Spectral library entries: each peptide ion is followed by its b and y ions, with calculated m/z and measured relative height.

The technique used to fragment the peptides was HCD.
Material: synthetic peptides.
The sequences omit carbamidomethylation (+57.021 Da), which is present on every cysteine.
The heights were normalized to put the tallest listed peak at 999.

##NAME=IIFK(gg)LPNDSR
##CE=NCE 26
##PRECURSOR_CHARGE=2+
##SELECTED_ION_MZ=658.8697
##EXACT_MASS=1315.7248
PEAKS
• 175.119 <10> [y1]
• 227.175 <240> [b2]
• 262.151 <170> [y2]
• 374.244 <70> [b3]
• 377.178 <20> [y3]
• 472.251 <80> [y7^2+]
• 491.221 <30> [y4]
• 545.786 <999> [y8^2+]
• 588.274 <849> [y5]
• 602.328 <150> [y9^2+]
• 616.382 <190> [b4]
• 701.358 <480> [y6]
• 729.466 <310> [b5]
• 826.519 <10> [b6]
• 943.496 <230> [y7]
• 1055.588 <50> [b8]
• 1090.564 <470> [y8]
• 1203.648 <20> [y9]
END

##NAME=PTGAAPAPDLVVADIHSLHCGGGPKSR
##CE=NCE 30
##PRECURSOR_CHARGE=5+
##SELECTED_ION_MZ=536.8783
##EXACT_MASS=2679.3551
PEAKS
• 175.119 <40> [y1]
• 199.108 <50> [b2]
• 256.129 <60> [b3]
• 262.151 <20> [y2]
• 327.166 <190> [b4]
• 329.685 <20> [y7^2+]
• 398.203 <999> [b5]
• 409.701 <100> [y8^2+]
• 431.547 <180> [y12^3+]
• 469.242 <330> [y13^3+]
• 478.230 <150> [y9^2+]
• 487.299 <30> [y4]
• 495.256 <120> [b6]
• 507.584 <120> [y14^3+]
• 531.263 <390> [y15^3+]
• 534.772 <60> [y10^2+]
• 564.286 <859> [y16^3+]
• 566.293 <569> [b7]
• 578.288 <360> [y11^2+]
• 597.309 <330> [y17^3+]
• 601.342 <40> [y6]
• 635.004 <130> [y18^3+]
• 646.817 <400> [y12^2+]
• 658.363 <140> [y7]
• 673.346 <110> [y19^3+]
• 703.359 <210> [y13^2+]
• 705.697 <150> [y20^3+]
• 729.376 <10> [y21^3+]
• 760.873 <280> [y14^2+]
• 778.373 <300> [b9]
• 796.392 <739> [y15^2+]
• 818.394 <150> [y8]
• 845.926 <669> [y16^2+]
• 863.462 <20> [b18^2+]
• 891.457 <130> [b10]
• 895.460 <180> [y17^2+]
• 952.002 <70> [y18^2+]
• 955.453 <80> [y9]
• 990.525 <20> [b11]
• 1009.515 <50> [y19^2+]
• 1068.537 <20> [y10]
• 1155.569 <50> [y11]
END

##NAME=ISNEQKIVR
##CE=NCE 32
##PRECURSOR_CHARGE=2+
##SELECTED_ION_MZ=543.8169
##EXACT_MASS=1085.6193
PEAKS
• 175.119 <230> [y1]
• 201.123 <110> [b2]
• 274.187 <110> [y2]
• 315.166 <20> [b3]
• 386.737 <30> [y6^2+]
• 387.271 <170> [y3]
• 443.759 <310> [y7^2+]
• 444.209 <20> [b4]
• 487.275 <999> [y8^2+]
• 515.366 <160> [y4]
• 572.267 <20> [b5]
• 643.425 <220> [y5]
• 700.362 <30> [b6]
• 772.468 <170> [y6]
• 813.446 <20> [b7]
• 886.510 <260> [y7]
• 912.515 <30> [b8]
• 973.543 <260> [y8]
END

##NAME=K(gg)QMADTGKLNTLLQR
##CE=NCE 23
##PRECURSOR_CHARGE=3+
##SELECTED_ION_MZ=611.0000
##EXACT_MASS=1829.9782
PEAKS
• 175.119 <70> [y1]
• 371.204 <180> [b2]
• 416.262 <90> [y3]
• 493.311 <70> [y8^2+]
• 502.244 <140> [b3]
• 521.822 <80> [y9^2+]
• 529.346 <60> [y4]
• 544.282 <200> [b9^2+]
• 572.346 <609> [y10^2+]
• 601.303 <130> [b10^2+]
• 629.859 <140> [y11^2+]
• 630.393 <130> [y5]
• 665.378 <320> [y12^2+]
• 688.308 <280> [b5]
• 708.369 <60> [b12^2+]
• 730.898 <999> [y13^2+]
• 744.436 <280> [y6]
• 789.356 <70> [b6]
• 794.927 <140> [y14^2+]
• 828.941 <50> [b14^2+]
• 846.377 <90> [b7]
• 857.520 <250> [y7]
• 974.472 <90> [b8]
END

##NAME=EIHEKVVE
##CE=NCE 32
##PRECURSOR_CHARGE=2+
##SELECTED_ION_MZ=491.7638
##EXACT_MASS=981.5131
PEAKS
• 148.060 <909> [y1]
• 247.129 <500> [y2]
• 346.197 <110> [y3]
• 368.703 <70> [b6^2+]
• 370.701 <999> [y6^2+]
• 380.193 <370> [b3]
• 418.237 <60> [b7^2+]
• 427.243 <160> [y7^2+]
• 474.292 <360> [y4]
• 509.235 <180> [b4]
• 603.335 <250> [y5]
• 637.330 <320> [b5]
• 736.399 <350> [b6]
• 740.394 <450> [y6]
• 835.467 <80> [b7]
END

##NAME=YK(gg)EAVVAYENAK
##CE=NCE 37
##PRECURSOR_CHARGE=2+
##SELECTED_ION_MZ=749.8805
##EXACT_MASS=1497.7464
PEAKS
• 147.113 <420> [y1]
• 218.150 <340> [y2]
• 332.193 <849> [y3]
• 406.208 <240> [b2]
• 461.235 <549> [y4]
• 535.251 <440> [b3]
• 624.299 <819> [y5]
• 695.336 <969> [y6]
• 705.357 <150> [b5]
• 794.404 <999> [y7]
• 804.425 <110> [b6]
• 875.462 <180> [b7]
• 893.473 <400> [y8]
• 964.510 <599> [y9]
• 1093.552 <649> [y10]
END

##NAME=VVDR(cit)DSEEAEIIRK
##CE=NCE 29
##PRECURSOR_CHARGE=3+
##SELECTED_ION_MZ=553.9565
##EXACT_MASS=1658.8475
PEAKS
• 147.113 <30> [y1]
• 199.144 <250> [b2]
• 303.214 <40> [y2]
• 314.171 <30> [b3]
• 416.298 <70> [y3]
• 529.382 <70> [y4]
• 537.793 <100> [y9^2+]
• 595.307 <330> [y10^2+]
• 658.425 <80> [y5]
• 673.849 <100> [y11^2+]
• 729.462 <100> [y6]
• 731.363 <999> [y12^2+]
• 780.897 <240> [y13^2+]
• 858.504 <100> [y7]
• 1074.579 <40> [y9]
• 1189.606 <130> [y10]
END

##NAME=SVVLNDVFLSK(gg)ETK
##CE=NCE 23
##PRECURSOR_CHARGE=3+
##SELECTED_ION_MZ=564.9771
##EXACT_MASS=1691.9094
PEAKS
• 147.113 <20> [y1]
• 187.108 <360> [b2]
• 248.160 <20> [y2]
• 286.176 <60> [b3]
• 377.203 <10> [y3]
• 399.260 <20> [b4]
• 410.232 <20> [y6^2+]
• 483.766 <30> [y7^2+]
• 513.303 <20> [b5]
• 619.341 <30> [y4]
• 628.330 <30> [b6]
• 647.836 <170> [y10^2+]
• 704.378 <290> [y11^2+]
• 706.373 <130> [y5]
• 727.398 <30> [b7]
• 753.912 <999> [y12^2+]
• 819.457 <90> [y6]
• 874.467 <10> [b8]
• 966.525 <160> [y7]
• 1065.594 <20> [y8]
• 1180.621 <20> [y9]
• 1294.664 <20> [y10]
END

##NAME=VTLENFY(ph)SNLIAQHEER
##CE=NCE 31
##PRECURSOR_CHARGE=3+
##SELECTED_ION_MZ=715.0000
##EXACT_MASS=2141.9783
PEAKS
• 175.119 <170> [y1]
• 201.123 <300> [b2]
• 285.635 <20> [y4^2+]
• 304.162 <130> [y2]
• 314.207 <10> [b3]
• 385.183 <100> [y6^2+]
• 433.204 <120> [y3]
• 441.725 <60> [y7^2+]
• 443.250 <20> [b4]
• 498.267 <50> [y8^2+]
• 555.289 <50> [y9^2+]
• 557.293 <20> [b5]
• 570.263 <320> [y4]
• 598.805 <100> [y10^2+]
• 698.322 <250> [y5]
• 704.361 <20> [b6]
• 720.319 <280> [y11^2+]
• 769.359 <999> [y6]
• 793.854 <330> [y12^2+]
• 850.875 <529> [y13^2+]
• 882.443 <460> [y7]
• 915.396 <250> [y14^2+]
• 971.938 <220> [y15^2+]
• 995.527 <130> [y8]
• 1022.462 <70> [y16^2+]
• 1109.570 <90> [y9]
• 1148.466 <50> [b9]
• 1196.602 <200> [y10]
• 1261.550 <20> [b10]
• 1439.631 <60> [y11]
END